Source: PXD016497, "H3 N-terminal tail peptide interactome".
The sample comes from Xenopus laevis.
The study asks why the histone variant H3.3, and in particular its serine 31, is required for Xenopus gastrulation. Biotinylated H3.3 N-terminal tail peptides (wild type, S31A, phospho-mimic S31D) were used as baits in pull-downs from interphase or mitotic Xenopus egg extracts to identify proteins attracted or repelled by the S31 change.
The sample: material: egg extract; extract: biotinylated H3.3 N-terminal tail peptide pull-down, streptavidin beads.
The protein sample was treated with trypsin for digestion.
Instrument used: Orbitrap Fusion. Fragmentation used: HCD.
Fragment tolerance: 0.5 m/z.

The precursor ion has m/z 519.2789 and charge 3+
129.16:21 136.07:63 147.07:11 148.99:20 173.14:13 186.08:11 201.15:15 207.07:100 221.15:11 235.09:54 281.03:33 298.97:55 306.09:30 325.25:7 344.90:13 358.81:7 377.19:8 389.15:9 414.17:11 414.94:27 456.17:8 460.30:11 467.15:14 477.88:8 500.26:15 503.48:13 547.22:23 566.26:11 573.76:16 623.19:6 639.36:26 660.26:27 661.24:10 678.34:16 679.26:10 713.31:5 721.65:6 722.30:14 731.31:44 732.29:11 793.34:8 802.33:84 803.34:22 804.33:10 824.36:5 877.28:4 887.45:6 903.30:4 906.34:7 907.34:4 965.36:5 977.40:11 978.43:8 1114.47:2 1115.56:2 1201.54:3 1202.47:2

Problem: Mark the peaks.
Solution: 467.15 y3 +YER, 566.26 y4 +V, 793.34 y6 +NL, 906.34 y7 +L, 977.40 y8 +A, 1114.47 y9 +H, 1201.54 y10 +S, 678.34 y12(2+) +GP, 722.30 y13(2+) +S, 201.15 b2 +LS, 877.28 b9, 173.14 a2, 414.17 a5, 136.07 imm(Y), 907.34 y7+i, 978.43 y8+i, 1115.56 y9+i, 1202.47 y10+i

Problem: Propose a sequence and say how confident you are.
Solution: LSGPSHALNLVYER (prob. 0.99)